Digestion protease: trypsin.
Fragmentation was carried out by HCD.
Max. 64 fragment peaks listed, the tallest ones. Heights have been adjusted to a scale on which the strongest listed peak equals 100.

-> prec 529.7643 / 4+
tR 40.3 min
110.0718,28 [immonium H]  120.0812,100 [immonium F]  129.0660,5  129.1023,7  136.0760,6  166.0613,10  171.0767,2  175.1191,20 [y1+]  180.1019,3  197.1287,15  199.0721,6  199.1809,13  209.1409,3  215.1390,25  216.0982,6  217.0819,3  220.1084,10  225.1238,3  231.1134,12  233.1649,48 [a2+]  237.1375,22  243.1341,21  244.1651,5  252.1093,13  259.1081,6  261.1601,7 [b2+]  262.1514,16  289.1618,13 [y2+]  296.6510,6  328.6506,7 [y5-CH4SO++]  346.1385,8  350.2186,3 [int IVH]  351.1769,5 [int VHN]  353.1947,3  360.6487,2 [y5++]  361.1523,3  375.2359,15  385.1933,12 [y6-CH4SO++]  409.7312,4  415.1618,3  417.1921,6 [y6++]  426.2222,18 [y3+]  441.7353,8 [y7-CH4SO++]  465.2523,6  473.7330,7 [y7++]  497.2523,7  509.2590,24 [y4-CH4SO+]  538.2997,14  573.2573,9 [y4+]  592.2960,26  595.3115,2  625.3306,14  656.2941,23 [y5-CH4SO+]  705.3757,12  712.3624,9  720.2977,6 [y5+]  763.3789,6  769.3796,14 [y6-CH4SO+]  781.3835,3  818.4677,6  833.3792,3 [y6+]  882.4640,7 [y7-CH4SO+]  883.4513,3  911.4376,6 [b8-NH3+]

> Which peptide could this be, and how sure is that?
1. FIVHNTSELELLM[+15.9949]M[+15.9949]HNR (firm, 99%)

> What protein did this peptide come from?
Large ribosomal subunit protein eL32y (RPL32B, Q9FHG2), residues 75 to 91.

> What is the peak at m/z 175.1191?
That's y1+ at m/z 175.1191, in other words the last residue (R), charge 1+.